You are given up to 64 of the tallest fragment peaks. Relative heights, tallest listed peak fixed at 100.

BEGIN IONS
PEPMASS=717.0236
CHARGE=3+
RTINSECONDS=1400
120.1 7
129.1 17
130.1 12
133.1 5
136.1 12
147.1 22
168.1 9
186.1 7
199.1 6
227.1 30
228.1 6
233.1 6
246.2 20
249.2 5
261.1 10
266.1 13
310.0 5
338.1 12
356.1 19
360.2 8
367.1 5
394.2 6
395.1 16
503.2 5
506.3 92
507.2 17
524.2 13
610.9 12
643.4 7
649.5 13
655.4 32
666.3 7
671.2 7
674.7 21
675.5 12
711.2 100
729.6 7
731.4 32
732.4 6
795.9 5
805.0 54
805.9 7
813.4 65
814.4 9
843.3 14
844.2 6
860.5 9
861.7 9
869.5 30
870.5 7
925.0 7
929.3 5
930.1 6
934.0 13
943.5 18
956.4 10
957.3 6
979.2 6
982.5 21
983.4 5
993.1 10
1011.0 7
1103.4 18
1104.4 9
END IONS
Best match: QGPEEFIQSNIREDPYVK (prob. 99%)
Formula: C95H145N25O32; Mass error: +0.1 ppm; Intensity explained: 70%; Backbone bonds with an ion: 10 of 17; Precursor neutral mass: 2148.049 Da; Order not shown by the fragments: I7-Q8, S9-D14, P15-Y16
Fragment annotation: 147.1 (y1); 246.2 (y2); 506.3 (y4); 610.9 (y10^2); 731.4 (y12^2); 805.0 (y13^2); 869.5 (y14^2); 934.0 (y15^2); 982.5 (y16^2); 655.4 (y16^3); 1011.0 (y17^2); 186.1 (b2); 929.3 (b8); 129.1 (y1-H2O); 795.9 (y13-H2O^2); 860.5 (y14-H2O^2); 925.0 (y15-H2O^2); 168.1 (b2-H2O); 266.1 (b3-NH3); 394.2 (b4-H2O); 395.1 (b4-NH3); 524.2 (b5-NH3); 671.2 (b6-NH3); 813.4 (b14-H2O^2); 943.5 (b16-H2O^2); 993.1 (b17-H2O^2); 674.7 (y11^2 or y17^3); 711.2 (precursor-H2O^3); 120.1 (Imm-F); 136.1 (Imm-Y); 507.2 (y4 iso1)

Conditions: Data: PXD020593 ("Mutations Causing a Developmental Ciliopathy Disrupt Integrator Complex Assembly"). Species in the dataset: Drosophila melanogaster and Homo sapiens. Sample conditions: strain: S2. The protein sample was treated with trypsin for digestion. Data acquired on Orbitrap Fusion. Fragment m/z values are accurate only to about 0.5.